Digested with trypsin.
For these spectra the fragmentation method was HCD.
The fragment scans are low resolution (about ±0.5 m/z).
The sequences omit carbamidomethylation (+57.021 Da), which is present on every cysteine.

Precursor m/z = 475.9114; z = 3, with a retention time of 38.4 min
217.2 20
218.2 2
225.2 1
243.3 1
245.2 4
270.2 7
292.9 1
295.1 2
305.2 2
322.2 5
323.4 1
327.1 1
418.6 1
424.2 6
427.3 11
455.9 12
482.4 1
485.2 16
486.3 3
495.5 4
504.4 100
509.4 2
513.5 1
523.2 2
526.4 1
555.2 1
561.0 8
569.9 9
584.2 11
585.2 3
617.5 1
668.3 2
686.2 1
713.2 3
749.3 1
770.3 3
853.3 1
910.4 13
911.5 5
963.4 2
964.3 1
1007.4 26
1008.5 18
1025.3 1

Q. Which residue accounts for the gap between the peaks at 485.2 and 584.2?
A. The difference is 99.0, which corresponds to valine (V), residue mass 99.1.

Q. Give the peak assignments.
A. y(2) = 322.2, y(3) = 485.2, y(4) = 584.2, y(6) = 770.3, b(3) = 270.2, y(7)-H2O^2 = 427.3, y(8)-H2O = 910.4, y(8)-H2O^2 = 455.9, y(9)-H2O = 1007.4, y(9)-H2O^2 = 504.4, y(10)-H2O^2 = 569.9, y(3) 13C = 486.3, y(4) 13C = 585.2, y(8)-H2O 13C = 911.5, y(9)-H2O 13C = 1008.5

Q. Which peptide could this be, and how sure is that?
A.
1) GVIMPGTGEVYFR (99%)

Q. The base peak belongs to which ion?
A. The ion y(9)-H2O^2 accounts for m/z 504.4: the last 9 residues (PGTGEVYFR), charge 2+ after loss of water.